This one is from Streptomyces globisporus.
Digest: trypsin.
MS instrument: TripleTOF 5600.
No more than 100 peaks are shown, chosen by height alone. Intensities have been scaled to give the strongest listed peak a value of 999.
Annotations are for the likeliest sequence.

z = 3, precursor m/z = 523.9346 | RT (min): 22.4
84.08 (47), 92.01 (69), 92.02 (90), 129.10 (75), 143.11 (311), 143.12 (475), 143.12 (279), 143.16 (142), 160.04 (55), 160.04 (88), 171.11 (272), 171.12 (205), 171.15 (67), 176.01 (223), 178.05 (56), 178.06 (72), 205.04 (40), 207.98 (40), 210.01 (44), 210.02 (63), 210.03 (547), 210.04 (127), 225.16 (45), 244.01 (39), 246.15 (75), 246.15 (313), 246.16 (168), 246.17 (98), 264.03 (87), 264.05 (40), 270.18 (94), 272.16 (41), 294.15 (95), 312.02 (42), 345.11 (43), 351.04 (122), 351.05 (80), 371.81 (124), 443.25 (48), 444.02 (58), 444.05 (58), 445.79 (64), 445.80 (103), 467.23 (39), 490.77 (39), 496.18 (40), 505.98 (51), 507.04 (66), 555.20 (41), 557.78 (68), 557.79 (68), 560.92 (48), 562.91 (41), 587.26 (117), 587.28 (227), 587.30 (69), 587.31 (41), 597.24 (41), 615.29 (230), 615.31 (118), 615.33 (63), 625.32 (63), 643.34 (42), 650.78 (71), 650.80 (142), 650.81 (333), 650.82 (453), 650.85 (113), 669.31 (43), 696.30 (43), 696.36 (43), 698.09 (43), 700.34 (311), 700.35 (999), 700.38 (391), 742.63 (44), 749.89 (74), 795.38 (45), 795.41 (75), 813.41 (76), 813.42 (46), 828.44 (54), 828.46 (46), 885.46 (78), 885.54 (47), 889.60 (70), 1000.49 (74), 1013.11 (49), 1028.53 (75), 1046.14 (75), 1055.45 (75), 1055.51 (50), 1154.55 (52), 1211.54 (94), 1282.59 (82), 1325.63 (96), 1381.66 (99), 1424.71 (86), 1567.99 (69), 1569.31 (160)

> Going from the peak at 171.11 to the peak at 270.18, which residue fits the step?
With a residue mass of 99.07, valine (V) matches the gap of 99.07.

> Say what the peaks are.
- y2 +AR, 246.15
- y5 +PED, 587.28
- y6 +L, 700.35
- y7 +K, 828.46
- y8++ +G, 443.25
- y9 +D, 1000.49
- y10++ +N, 557.78
- y11++ +D, 615.29
- y12++ +A, 650.81
- y13++ +V, 700.34
- y14++ +V, 749.89
- b2 +AV, 171.11
- b3 +V, 270.18
- y11-H2O, 1211.54
- y12-H2O, 1282.59
- y13-H2O, 1381.66
- a2, 143.12
- Imm-K-NH3, 84.08

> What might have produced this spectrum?
  AVVADNDGKLPEDAR, probability 0.99

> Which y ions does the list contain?
y2, y5, y6, y7, y8, y9, y10, y11, y12, y13 and y14.